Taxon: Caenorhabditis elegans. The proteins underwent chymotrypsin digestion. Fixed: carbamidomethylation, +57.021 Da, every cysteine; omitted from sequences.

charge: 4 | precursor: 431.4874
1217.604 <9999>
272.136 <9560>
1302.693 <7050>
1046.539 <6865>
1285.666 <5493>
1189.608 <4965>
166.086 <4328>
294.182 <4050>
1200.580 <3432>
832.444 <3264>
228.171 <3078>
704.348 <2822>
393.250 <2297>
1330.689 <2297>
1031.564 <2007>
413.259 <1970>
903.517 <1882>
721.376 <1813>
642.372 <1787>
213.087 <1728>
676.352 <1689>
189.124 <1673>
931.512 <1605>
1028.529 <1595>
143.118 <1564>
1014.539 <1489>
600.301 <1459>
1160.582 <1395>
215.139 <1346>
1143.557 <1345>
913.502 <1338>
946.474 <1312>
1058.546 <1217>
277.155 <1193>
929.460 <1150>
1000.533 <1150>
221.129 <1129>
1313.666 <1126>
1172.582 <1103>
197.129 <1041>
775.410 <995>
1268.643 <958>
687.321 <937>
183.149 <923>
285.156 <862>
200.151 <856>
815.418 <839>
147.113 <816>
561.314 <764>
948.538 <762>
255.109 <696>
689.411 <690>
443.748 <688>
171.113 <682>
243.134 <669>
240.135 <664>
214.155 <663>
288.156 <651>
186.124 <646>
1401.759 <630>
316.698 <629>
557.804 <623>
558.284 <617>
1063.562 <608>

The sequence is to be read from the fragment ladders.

Precursor m/z 431.4874 at 4+ works out to 1721.920 Da neutral mass.

y ladder (C-terminus first), start = water + proton (19.018):
y1 166.086: +147.068 = F
y2 294.182: +128.096 = K
y3 393.250: +99.068 = V
What is left from the last y ion to MH+: 1329.68 = an unresolved gap

b ions in order from the N-terminus, measured from a proton (1.007):
b2 272.136: +271.129 = a gap consistent with D + R
b 704.348: +432.212 = an unresolved gap
b 832.444: +128.096 = K
b 931.512: +99.068 = V
b 1046.539: +115.027 = D
b 1160.582: +114.043 = N
b 1217.604: +57.022 = G
b 1330.689: +113.085 = L/I
Between the last b ion and the whole peptide (MH+ - H2O): 374.23 = an unresolved gap

That gives <271.129><432.212>KVDNGLVKF; these steps do not settle the rest. Any L could be I.

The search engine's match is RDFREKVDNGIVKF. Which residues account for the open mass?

- RD: calculated 271.128, observed 271.129
- FRE: calculated 432.212, observed 432.212
Peptide mass: 1721.921 Da (calculated).

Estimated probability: 99%
Fragment ions: 166.086 is y1+ | 294.182 is y2+ | 393.250 is y3+ | 197.129 is y3++ | 272.136 is b2+ | 288.156 is b4++ | 704.348 is b5+ | 832.444 is b6+ | 931.512 is b7+ | 1046.539 is b8+ | 1160.582 is b9+ | 1217.604 is b10+ | 1330.689 is b11+ | 277.155 is y2-NH3+ | 255.109 is b2-NH3+ | 558.284 is b4-NH3+ | 687.321 is b5-NH3+ | 815.418 is b6-NH3+ | 913.502 is b7-H2O+ | 1028.529 is b8-H2O+ | 1143.557 is b9-NH3+ | 1200.580 is b10-NH3+ | 600.301 is b10-H2O++ | 1313.666 is b11-NH3+ | 676.352 is a5+ | 903.517 is a7+ | 1189.608 is a10+ | 1302.693 is a11+ | 143.118 is int GI-CO | 171.113 is int GI | 228.171 is int KV | 285.156 is int NGI | 561.314 is int FREK